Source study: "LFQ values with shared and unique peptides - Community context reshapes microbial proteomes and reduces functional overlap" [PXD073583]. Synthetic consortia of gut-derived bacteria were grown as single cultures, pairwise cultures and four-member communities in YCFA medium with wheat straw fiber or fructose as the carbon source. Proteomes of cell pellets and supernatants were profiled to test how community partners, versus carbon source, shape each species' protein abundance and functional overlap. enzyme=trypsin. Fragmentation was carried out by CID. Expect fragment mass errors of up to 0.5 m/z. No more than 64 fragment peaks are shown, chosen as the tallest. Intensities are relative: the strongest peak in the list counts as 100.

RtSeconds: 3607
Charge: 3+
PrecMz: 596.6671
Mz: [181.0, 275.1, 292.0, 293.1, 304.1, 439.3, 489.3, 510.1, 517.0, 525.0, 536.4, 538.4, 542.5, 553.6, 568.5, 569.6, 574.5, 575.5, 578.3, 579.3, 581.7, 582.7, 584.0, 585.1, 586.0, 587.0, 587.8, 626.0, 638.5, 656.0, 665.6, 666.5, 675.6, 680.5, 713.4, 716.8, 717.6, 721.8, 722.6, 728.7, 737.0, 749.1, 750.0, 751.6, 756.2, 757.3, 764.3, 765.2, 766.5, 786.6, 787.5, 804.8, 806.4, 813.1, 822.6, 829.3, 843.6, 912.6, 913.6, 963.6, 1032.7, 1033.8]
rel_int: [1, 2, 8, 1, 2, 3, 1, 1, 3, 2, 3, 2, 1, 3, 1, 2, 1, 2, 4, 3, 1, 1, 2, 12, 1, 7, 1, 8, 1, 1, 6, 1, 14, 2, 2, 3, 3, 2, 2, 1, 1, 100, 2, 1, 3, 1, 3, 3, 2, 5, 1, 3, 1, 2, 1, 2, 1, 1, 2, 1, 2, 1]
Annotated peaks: b2 = 292.0, b3 = 439.3, y10++ = 517.0, y12++ = 626.0, y13++ = 675.6, b13-H2O++ = 713.4, y14++ = 749.1, b6 = 756.2, b6 iso1 = 757.3
Best candidate: YQFVAM(+15.99)PLALHGVVVK, 0.99
Elemental formula: C85H134N20O20S
Theoretical neutral mass: 1786.9804 Da
Precursor mass error: -0.5 ppm
Protein match: M18 family aminopeptidase (SAMN02745229_02352, A0A1M5ZKM1)
Protein positions: 132-147
Protein's organism: Butyrivibrio fibrisolvens
Precursor neutral mass: 1786.979 Da